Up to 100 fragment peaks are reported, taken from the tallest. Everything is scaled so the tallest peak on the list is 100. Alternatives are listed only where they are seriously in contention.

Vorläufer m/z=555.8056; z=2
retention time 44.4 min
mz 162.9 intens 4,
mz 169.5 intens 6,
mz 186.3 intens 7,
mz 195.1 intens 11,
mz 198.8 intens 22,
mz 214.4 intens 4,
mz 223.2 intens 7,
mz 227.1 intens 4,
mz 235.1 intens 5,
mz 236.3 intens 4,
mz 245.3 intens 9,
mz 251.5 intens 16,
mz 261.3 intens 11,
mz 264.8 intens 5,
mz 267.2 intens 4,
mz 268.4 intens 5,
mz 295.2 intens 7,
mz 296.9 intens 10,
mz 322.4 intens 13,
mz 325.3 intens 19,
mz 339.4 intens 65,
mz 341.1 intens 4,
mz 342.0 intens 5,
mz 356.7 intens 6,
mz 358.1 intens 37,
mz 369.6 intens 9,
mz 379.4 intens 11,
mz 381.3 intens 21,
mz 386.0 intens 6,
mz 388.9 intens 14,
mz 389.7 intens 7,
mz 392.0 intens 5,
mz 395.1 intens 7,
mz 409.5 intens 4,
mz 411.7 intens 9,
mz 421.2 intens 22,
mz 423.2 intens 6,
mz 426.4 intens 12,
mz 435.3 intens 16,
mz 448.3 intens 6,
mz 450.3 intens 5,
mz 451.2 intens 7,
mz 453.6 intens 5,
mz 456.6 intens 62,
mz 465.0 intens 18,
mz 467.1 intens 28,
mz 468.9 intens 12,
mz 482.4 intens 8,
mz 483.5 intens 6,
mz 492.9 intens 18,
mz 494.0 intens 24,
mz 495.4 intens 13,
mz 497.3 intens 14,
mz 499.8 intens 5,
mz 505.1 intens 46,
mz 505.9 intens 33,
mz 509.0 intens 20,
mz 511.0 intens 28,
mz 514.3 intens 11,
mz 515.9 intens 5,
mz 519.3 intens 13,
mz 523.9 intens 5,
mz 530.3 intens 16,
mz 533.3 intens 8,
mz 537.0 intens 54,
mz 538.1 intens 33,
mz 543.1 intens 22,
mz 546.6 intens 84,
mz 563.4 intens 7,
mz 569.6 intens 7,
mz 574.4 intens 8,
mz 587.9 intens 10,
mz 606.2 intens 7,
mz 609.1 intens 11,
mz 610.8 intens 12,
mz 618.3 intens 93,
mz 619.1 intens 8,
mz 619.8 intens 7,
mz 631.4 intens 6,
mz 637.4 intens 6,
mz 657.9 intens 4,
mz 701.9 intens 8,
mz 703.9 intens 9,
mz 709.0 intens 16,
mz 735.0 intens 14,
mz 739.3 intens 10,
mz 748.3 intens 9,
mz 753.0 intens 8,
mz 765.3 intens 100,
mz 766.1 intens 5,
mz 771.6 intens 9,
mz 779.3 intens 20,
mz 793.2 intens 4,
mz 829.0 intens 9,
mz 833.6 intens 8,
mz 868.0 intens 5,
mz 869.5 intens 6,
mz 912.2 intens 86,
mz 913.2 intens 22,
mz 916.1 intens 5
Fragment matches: 358.1 (y3 +NPK), 505.1 (y4 +F), 618.3 (y5 +I), 765.3 (y6 +F), 912.2 (y7 +F), 456.6 (y7^2), 492.9 (b4), 606.2 (b5 +I), 227.1 (y2-17), 341.1 (y3-17), 748.3 (y6-17), 546.6 (prec-18^2), 766.1 (y6 iso1), 913.2 (y7 iso1)
Top candidate: TPFFIFNPK
Probability: 0.95
Other contenders: n/a
PTMs: none
Monoisotopic mass: 1109.5910 Da
Precursor error: +5.1 ppm
Matched intensity: 36%

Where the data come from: Taxonomy: Trichococcus patagoniensis. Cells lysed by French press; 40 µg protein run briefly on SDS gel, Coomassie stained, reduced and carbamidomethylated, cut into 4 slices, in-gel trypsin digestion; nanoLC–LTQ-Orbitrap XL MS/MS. The sample: strain: DSM 18806T; material: cells; treatment: growth at 0 °C; extract: French press lysate, in-gel tryptic digest; fraction: gel slice c. Enzyme: trypsin. The fragments were produced by CID. Low-resolution MS/MS; allow 0.5 m/z on fragment masses.